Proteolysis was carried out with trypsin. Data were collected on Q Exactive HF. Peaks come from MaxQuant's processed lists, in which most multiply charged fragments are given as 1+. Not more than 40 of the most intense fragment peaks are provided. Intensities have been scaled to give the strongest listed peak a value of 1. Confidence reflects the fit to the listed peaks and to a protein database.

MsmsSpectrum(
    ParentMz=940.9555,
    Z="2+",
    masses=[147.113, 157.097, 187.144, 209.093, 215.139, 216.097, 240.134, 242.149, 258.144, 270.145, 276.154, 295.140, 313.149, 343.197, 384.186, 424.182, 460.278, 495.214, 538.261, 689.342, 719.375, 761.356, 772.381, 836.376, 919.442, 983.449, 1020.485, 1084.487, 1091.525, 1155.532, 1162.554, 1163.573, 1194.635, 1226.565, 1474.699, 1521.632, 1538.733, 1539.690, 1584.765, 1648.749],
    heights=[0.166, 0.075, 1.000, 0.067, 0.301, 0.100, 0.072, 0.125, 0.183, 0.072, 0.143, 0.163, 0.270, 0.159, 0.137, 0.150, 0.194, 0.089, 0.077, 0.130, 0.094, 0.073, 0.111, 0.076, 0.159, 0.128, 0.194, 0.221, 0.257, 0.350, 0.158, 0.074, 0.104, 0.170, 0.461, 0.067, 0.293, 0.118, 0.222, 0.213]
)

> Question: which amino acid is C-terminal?
Lysine [K].

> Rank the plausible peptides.
TIQPSQAATFM(ox)NDAIEK
Est. probability: 99%
Other contenders: none close

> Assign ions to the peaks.
147.113 y1+, 187.144 a2+, 215.139 b2+, 216.097 internal SQ, 242.149 internal IQ, 258.144 y2-H2O+, 276.154 y2+, 295.140 internal QPS-H2O, 313.149 internal QPS, 343.197 b3+, 384.186 internal PSQA, 460.278 y4+, 689.342 y6+, 761.356 y14-NH3++, 772.381 y7-CH4SO+, 836.376 y7+, 983.449 y8+, 1084.487 y9+, 1155.532 y10+, 1226.565 y11+, 1538.733 y14+, 1648.749 y15-H2O+

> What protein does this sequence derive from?
U4/U6 small nuclear ribonucleoprotein Prp3 (PRPF3, O43395), residues 186 to 202.

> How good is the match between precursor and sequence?
The mass error is -1.1 ppm, as the calculated m/z is 940.9566.

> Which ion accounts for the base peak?
The annotation at m/z 187.144 is a2+, which stands for the first 2 residues (TI), charge 1+, minus CO.